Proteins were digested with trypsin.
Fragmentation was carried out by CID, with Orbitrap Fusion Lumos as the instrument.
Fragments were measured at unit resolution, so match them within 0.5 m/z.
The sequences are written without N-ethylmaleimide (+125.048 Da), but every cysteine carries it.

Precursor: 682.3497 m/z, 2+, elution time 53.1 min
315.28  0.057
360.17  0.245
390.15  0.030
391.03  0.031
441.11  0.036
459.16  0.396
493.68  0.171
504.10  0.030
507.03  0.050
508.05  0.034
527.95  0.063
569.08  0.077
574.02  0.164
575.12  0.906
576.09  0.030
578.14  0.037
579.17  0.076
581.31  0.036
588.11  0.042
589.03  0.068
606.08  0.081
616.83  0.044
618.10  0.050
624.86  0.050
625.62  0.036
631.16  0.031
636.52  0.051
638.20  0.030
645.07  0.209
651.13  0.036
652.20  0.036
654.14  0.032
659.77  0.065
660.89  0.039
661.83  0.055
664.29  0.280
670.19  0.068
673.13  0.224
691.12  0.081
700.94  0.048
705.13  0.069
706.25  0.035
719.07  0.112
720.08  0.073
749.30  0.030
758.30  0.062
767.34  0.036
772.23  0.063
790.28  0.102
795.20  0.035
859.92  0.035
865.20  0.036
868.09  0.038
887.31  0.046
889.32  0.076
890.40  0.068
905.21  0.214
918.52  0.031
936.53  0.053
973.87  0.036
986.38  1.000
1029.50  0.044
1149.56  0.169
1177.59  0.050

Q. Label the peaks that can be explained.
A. 459.16 y4; 574.02 y5 +D; 645.07 y6 +A; 758.30 y7 +L; 889.32 y8 +M; 986.38 y9 +P; 493.68 y9(2+); 1149.56 y10 +Y; 575.12 y10(2+); 606.08 b5; 719.07 b6 +L; 790.28 b7 +A; 905.21 b8 +D; 441.11 y4-H2O; 360.17 b3-H2O; 588.11 b5-H2O; 772.23 b7-H2O; 887.31 b8-H2O; 578.14 a5; 691.12 a6; 673.13 parent-H2O(2+)

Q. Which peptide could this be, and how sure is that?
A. ITYPMLADPSQK
Confidence: very strong, 99%

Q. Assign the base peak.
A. The ion observed at m/z 986.38 is y9. It represents the last 9 residues (PMLADPSQK), charge 1+.

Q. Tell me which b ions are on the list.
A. b5, b6, b7 and b8.

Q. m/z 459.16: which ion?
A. Peak at m/z 459.16, assigned y4: the last 4 residues (PSQK), charge 1+.